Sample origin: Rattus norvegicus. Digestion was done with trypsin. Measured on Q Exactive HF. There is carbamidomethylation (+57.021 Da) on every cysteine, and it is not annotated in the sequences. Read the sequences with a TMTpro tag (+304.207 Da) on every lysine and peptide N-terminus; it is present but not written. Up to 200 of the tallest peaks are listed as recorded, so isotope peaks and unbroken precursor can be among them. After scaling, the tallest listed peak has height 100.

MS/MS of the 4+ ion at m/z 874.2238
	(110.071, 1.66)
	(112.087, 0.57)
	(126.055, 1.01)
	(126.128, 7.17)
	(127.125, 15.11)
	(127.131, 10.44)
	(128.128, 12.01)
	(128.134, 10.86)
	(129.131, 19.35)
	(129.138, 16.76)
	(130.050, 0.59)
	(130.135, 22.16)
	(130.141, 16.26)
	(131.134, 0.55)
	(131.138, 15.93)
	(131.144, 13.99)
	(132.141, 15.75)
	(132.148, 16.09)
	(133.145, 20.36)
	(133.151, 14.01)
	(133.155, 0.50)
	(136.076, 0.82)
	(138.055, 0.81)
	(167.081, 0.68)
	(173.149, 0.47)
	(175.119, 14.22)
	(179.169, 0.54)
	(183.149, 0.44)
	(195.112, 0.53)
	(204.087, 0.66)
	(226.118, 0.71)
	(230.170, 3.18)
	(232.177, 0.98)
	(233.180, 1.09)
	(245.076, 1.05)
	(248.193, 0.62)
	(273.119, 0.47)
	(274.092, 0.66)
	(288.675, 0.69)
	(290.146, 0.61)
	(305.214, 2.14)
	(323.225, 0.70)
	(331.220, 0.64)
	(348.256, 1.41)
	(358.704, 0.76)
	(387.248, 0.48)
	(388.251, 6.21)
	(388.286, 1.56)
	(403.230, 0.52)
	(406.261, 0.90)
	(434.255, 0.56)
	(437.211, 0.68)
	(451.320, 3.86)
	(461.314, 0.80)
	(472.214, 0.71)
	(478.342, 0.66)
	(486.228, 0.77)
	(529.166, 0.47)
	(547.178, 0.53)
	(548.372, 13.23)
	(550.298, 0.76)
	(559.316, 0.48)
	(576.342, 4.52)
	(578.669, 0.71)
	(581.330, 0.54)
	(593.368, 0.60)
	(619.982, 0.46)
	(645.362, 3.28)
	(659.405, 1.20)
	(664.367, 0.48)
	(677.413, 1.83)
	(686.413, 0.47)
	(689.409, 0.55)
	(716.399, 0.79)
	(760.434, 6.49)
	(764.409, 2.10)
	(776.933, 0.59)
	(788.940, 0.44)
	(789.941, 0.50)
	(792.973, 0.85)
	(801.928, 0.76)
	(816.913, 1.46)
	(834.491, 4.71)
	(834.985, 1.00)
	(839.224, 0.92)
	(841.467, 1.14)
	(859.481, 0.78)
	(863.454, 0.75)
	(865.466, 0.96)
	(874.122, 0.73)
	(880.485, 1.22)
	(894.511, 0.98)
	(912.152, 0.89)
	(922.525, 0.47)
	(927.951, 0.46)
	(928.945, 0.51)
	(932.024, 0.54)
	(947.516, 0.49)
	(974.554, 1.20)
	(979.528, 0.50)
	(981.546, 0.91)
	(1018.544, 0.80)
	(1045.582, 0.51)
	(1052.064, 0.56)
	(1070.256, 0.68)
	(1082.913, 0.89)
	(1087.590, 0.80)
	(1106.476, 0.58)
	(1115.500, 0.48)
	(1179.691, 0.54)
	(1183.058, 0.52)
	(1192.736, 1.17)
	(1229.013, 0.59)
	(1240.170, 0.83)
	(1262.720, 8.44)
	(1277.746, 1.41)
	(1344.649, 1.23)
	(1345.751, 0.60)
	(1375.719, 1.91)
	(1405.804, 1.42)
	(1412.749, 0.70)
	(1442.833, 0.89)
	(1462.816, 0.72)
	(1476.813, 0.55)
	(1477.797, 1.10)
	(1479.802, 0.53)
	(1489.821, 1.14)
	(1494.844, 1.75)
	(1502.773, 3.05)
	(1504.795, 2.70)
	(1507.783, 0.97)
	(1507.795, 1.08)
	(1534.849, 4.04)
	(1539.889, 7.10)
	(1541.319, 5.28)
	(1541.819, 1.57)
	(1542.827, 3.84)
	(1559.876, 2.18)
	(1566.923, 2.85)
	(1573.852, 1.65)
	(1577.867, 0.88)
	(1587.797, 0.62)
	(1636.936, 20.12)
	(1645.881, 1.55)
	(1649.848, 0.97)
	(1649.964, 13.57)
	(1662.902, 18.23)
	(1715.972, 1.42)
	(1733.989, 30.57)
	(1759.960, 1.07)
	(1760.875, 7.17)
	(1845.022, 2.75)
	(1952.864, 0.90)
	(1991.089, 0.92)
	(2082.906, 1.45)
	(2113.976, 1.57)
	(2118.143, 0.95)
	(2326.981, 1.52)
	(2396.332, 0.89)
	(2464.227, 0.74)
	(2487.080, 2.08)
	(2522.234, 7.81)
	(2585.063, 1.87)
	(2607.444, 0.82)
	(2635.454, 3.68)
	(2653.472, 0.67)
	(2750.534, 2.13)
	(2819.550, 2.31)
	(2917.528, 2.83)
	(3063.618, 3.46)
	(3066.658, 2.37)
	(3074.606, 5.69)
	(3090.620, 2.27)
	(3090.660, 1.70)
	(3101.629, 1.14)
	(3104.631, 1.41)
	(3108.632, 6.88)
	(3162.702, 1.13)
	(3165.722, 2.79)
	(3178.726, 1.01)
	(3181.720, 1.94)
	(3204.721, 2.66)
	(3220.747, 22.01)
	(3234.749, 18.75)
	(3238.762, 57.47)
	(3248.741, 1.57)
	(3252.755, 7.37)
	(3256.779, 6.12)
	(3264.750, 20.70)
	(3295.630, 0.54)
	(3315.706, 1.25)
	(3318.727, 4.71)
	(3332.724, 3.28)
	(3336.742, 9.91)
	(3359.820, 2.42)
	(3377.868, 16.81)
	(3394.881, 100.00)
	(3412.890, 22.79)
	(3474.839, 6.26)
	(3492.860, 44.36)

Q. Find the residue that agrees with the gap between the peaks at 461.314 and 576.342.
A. The observed gap, 115.028, agrees with the residue mass of aspartate (D), 115.027.

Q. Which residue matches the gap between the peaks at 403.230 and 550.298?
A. The residue mass of phenylalanine (F) is 147.068, which matches the gap of 147.068.

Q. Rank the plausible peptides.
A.
1. RDS(+79.97)AEKQEQPPPSYKPLFLDR, near certain

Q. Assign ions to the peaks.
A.
imm. R-NH3: 112.087
reporter: 126.128
reporter: 127.125
reporter: 127.131
reporter: 128.128
reporter: 128.134
reporter: 129.131
reporter: 129.138
reporter: 130.135
reporter: 130.141
reporter: 131.134
reporter: 131.138
reporter: 131.144
reporter: 132.141
reporter: 132.148
reporter: 133.145
reporter: 133.151
reporter: 133.155
imm. Y: 136.076
y1: 175.119
y2-NH3: 273.119
b2++: 288.675
y2: 290.146
intact tag: 305.214
b4-H3PO4++: 358.704
y3: 403.230
b1: 461.314
b5++: 472.214
y4: 550.298
b2-NH3: 559.316
b2: 576.342
y12+++: 578.669
b10+++: 619.982
b3-H3PO4: 645.362
y14+++: 664.367
b4-H3PO4: 716.399
y6: 760.434
b8++: 816.913
b10-H3PO4++: 880.485
b15+++: 912.152
y13-H2O++: 922.525
y7: 1192.736
b6-H3PO4: 1277.746
b6: 1375.719
b7-H3PO4: 1405.804
y9: 1442.833
b8-H3PO4: 1534.849
y10: 1539.889
y11: 1636.936
b9-H3PO4: 1662.902
y12-H2O: 1715.972
y12: 1733.989
b10-H3PO4: 1759.960
b9: 1760.875
y13-NH3: 1845.022
y14: 1991.089
b18-NH3: 3074.606
b19: 3204.721